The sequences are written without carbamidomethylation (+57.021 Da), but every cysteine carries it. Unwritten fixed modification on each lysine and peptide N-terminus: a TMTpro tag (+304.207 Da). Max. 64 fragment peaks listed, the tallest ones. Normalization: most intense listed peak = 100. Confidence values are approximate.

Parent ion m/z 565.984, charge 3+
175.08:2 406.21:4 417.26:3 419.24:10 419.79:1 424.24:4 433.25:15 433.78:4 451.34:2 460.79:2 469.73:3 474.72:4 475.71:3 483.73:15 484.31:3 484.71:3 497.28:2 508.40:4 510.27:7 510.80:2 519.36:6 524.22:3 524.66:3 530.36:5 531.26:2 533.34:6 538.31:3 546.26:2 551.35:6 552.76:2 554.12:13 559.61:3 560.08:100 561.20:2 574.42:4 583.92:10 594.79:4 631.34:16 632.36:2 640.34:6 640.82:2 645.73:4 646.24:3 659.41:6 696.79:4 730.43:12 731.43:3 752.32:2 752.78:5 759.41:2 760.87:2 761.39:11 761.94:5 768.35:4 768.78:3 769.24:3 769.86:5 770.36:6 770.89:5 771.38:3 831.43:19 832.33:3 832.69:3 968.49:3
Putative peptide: TPAGPHTAELIER
ID confidence: confident, 99%
Modified residues: only the fixed ones | Matched intensity: 60% | Backbone bonds with an ion: 10 of 12 | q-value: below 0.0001 | Source protein: 3-dehydroquinate synthase (aroB, A0A291Q465) | Protein's organism: Streptomyces formicae | Precursor neutral mass: 1694.930 Da | Order not fixed by the main ion series: P2-A3, I11-E12
Ions assigned: {"417.26": "y3 +IER", "530.36": "y4 +L", "659.41": "y5 +E", "730.43": "y6 +A", "831.43": "y7 +T", "968.49": "y8 +H", "533.34": "y9^2+ +P", "406.21": "b1 +T", "574.42": "b3 +PA", "433.25": "b6^2+ +GPH", "483.73": "b7^2+ +T", "519.36": "b8^2+ +A", "583.92": "b9^2+ +E", "640.34": "b10^2+ +L", "761.39": "b12^2+ +IE", "631.34": "b4 or b10-18^2+", "560.08": "precursor-18^3+", "731.43": "y6 M+1", "832.33": "y7 M+1"}

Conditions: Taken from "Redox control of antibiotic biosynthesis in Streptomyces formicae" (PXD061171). The sample was sourced from Streptomyces formicae. Recorded for this sample: material: whole-cell biomass; medium: SFM agar; time: 5 days growth. Digestion was done with trypsin. The instrument was Orbitrap Eclipse, and the fragmentation method was CID. Low-resolution MS/MS; allow 0.5 m/z on fragment masses.